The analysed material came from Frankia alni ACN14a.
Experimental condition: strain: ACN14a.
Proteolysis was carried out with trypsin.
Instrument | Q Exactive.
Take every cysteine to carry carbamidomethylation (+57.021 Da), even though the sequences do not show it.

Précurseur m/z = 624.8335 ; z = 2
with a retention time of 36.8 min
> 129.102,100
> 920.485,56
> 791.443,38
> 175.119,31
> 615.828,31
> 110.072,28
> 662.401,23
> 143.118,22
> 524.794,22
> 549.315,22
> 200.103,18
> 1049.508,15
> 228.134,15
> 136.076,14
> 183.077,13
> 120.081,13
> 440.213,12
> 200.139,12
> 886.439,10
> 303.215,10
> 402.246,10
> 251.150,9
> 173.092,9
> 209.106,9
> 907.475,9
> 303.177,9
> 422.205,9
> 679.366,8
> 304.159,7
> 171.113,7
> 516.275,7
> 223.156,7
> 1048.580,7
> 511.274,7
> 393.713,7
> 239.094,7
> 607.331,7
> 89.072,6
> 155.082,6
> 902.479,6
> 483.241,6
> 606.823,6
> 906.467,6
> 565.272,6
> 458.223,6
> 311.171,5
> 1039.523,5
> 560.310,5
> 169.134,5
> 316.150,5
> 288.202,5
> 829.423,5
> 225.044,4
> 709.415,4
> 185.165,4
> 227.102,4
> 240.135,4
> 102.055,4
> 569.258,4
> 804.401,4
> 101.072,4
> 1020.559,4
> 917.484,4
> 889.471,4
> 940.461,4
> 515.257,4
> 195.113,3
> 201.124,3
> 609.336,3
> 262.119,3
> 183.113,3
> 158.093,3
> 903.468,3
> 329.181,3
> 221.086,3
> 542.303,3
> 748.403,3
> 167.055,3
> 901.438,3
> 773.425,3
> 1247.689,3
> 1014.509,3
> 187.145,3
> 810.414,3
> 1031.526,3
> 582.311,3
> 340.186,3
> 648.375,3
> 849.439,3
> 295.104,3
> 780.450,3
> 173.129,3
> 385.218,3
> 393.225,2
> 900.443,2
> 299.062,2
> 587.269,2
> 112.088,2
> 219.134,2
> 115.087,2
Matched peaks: 175.119 is y1 +R, 288.202 is y2 +L, 402.246 is y3 +N, 549.315 is y4 +F, 662.401 is y5 +L, 791.443 is y6 +E, 920.485 is y7 +E, 1048.580 is y8 +K, 524.794 is y8^2, 560.310 is y9^2 +A, 329.181 is b3 +EAK, 458.223 is b4 +E, 587.269 is b5 +E, 158.093 is y1-NH3, 385.218 is y3-NH3, 773.425 is y6-H2O, 902.479 is y7-H2O, 183.077 is b2-H2O, 311.171 is b3-H2O, 440.213 is b4-H2O, 569.258 is b5-H2O, 102.055 is a1, 173.092 is a2, 615.828 is precursor-H2O^2, 200.139 is internal AK, 228.134 is internal NL, 262.119 is internal FN, 112.088 is imm R-NH3, 120.081 is imm F
Call: EAKEELFNLR
Certainty: 0.99
Modifications: none; Molecular formula: C55H89N15O18; Theoretical neutral mass: 1247.6510 Da; Precursor mass error: +1.2 ppm; Bonds covered: 9 of 9; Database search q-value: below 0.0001; Organism: Frankia alni; Order not shown by the fragments: none